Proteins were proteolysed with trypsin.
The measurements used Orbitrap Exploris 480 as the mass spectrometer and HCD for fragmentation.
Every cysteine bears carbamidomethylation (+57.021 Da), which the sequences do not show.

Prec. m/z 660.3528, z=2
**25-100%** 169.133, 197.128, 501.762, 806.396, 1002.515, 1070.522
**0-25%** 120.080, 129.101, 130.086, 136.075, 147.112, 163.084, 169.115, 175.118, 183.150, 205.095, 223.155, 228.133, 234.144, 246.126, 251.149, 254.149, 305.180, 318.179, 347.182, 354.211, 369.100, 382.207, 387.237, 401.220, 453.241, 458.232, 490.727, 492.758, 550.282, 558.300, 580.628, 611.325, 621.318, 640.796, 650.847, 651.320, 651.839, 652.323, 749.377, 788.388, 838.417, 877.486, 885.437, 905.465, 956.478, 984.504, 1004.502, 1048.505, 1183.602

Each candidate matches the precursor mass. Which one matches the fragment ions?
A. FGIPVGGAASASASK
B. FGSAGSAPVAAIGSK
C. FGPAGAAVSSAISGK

A (FGIPVGGAASASASK).

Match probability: 99%
What each peak is: [(120.080, "immonium F"), (129.101, "y(1)-H2O"), (130.086, "y(1)-NH3"), (147.112, "y(1)"), (169.133, "int(PV-CO)"), (197.128, "int(PV)"), (205.095, "b(2)"), (234.144, "y(2)"), (254.149, "int(PVG)"), (305.180, "y(3)"), (318.179, "b(3)"), (382.207, "int(PVGGA)"), (453.241, "y(11) 2+"), (492.758, "y(12)-H2O 2+"), (501.762, "y(12) 2+"), (550.282, "y(6)"), (558.300, "y(13) 2+"), (621.318, "y(7)"), (651.839, "parent-NH3 2+"), (749.377, "y(9)"), (788.388, "y(10)-H2O"), (806.396, "y(10)"), (905.465, "y(11)"), (984.504, "y(12)-H2O"), (1002.515, "y(12)")]